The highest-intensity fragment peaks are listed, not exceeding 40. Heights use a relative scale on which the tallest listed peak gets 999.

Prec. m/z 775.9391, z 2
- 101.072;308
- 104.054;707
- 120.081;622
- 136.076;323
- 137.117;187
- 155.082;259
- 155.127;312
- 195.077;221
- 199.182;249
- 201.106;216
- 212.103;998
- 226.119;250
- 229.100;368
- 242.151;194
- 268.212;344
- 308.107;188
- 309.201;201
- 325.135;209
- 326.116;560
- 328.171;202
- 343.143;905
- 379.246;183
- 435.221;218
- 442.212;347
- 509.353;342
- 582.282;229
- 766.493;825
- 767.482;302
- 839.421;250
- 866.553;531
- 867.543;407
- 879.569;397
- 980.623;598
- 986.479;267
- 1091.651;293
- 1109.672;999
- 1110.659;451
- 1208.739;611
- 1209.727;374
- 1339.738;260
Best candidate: NPMVETLGTVLQLK[Label:13C(6)15N(2)]
Probability: 99%
Runners-up: none
Chemical formula: C62[13C]6H119N15[15N]2O21S; Calculated mass: 1549.8629 Da; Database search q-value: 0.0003; From protein: Tyrosine-protein phosphatase non-receptor type 11 (PTPN11, Q06124); Location: 200-213; Measured neutral mass: 1549.864 Da
Peak identities:
1109.67 y10
212.10 b2
343.14 b3
766.49 y7
104.05 immonium M
1208.74 y11
980.62 y9
326.12 b3-NH3
879.57 y8
229.10 int(PM)
442.21 b4
268.21 y2
509.35 y4
155.13 y1
101.07 immonium Q
1091.65 y10-H2O
195.08 b2-NH3
201.11 int(PM-CO)
325.14 b3-H2O
328.17 int(PMV)
242.15 int(LQ)
137.12 y1-H2O
379.25 y3-NH3

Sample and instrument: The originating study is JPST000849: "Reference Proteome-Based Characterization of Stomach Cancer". Sampled organism(s): Homo sapiens. The sample: strain: SNU-1; material: cells; health: stomach cancer; fraction: fraction 7. Protease: trypsin. MS/MS on Q Exactive, fragmentation by HCD.